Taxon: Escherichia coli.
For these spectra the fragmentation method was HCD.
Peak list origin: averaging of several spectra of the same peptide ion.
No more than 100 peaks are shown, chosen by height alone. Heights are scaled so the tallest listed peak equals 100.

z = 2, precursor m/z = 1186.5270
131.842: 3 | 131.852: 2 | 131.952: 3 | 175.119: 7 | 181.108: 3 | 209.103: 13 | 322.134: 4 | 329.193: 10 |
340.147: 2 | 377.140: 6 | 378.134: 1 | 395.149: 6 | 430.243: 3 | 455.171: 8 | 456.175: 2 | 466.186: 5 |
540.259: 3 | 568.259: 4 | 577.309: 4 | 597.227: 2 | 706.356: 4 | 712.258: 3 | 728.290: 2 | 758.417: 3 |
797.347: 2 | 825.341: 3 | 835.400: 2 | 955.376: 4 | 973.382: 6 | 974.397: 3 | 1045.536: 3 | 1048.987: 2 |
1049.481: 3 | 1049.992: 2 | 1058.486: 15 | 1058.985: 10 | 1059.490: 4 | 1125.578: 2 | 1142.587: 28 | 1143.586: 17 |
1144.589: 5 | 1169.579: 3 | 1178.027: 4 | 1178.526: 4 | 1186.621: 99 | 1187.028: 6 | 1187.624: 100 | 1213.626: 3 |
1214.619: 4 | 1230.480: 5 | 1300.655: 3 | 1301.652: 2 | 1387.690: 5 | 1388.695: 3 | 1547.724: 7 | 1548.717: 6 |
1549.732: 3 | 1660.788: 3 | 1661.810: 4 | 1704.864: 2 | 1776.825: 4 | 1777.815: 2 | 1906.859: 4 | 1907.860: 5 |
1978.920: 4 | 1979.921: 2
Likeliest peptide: C[+57.0215]PHAMDIC[+57.0215]SSAPPLEEFTPGR, probability 0.99
Mods: carbamidomethylation on C1 and carbamidomethylation on C8 | Calculated mass: 2371.0395 Da | Explained intensity: 42% | Bond coverage: 16 of 20 | Residues the ladder does not order: C1-H3, P13-L14, P19-G20
Peak annotations:
y(1): 175.119
y(3): 329.193
y(4): 430.243
y(5): 577.309
y(6): 706.356
y(7): 835.400
y(9): 1045.536
y(10): 1142.587
y(11): 1213.626
y(12): 1300.655
y(13): 1387.690
y(14): 1547.724
y(15): 1660.788
y(17): 1906.859
b(3): 395.149
b(4): 466.186
b(5): 597.227
b(6): 712.258
b(7): 825.341
b(11): 1230.480
y(10)-NH3: 1125.578
y(19)-H2O++: 1048.987
y(19)-NH3++: 1049.481
b(3)-H2O: 377.140
a(7): 797.347
prec-NH3++: 1178.027
int(HA-CO): 181.108
int(HA): 209.103
int(HAM): 340.147
int(HAMD): 455.171
int(HAMD) isotope: 456.175
y(19)-NH3++ isotope: 1049.992
y(10) isotope: 1143.586
y(10) 2nd isotope: 1144.589
prec-NH3++ isotope: 1178.526
y(11) isotope: 1214.619
y(12) isotope: 1301.652
y(13) isotope: 1388.695
y(14) isotope: 1548.717
y(14) 2nd isotope: 1549.732
y(15) isotope: 1661.810
y(17) isotope: 1907.860